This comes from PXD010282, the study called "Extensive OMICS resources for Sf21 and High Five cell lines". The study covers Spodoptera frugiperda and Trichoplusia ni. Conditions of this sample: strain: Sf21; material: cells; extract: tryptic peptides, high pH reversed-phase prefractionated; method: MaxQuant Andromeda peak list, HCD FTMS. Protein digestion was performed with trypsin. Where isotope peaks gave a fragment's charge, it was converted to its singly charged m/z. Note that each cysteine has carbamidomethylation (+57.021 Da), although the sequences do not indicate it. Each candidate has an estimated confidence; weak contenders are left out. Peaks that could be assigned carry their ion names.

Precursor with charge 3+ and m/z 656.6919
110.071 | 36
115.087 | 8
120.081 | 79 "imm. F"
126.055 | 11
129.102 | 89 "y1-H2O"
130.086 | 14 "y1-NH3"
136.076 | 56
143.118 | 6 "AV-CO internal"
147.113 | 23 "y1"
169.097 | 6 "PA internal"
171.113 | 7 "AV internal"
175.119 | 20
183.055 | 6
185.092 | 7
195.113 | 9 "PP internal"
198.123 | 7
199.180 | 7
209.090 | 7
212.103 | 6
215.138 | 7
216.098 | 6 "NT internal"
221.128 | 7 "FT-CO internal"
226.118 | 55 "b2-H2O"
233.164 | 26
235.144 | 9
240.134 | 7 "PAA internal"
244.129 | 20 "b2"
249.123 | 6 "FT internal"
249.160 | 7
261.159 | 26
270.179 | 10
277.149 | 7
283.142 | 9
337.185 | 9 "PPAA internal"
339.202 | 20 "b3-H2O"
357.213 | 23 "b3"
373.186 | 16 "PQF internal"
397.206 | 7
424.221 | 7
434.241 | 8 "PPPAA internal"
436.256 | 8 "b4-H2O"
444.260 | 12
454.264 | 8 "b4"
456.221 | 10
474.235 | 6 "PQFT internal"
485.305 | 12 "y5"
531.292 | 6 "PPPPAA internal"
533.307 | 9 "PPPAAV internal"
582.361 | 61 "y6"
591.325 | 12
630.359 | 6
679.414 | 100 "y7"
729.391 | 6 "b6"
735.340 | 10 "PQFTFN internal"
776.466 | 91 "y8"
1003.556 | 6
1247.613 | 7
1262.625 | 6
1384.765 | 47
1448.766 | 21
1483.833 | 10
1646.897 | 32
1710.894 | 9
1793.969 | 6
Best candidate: DKLPQFTFNTPPPPAAVK (confidence 0.99)
Modified residues: none
Elemental formula: C93H142N22O25
Precursor mass error: +1.1 ppm
Bonds covered: 9 of 17
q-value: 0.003
Protein: Nuclear pore complex protein Nup153 (LOC118267598, A0A9R0EIW8)
Residues: 401-418
Taxon: Spodoptera frugiperda
Observed mass: 1967.054 Da
Order not fixed by the main ion series: D1-K2, Q5-F6, T7-T10, P14-V17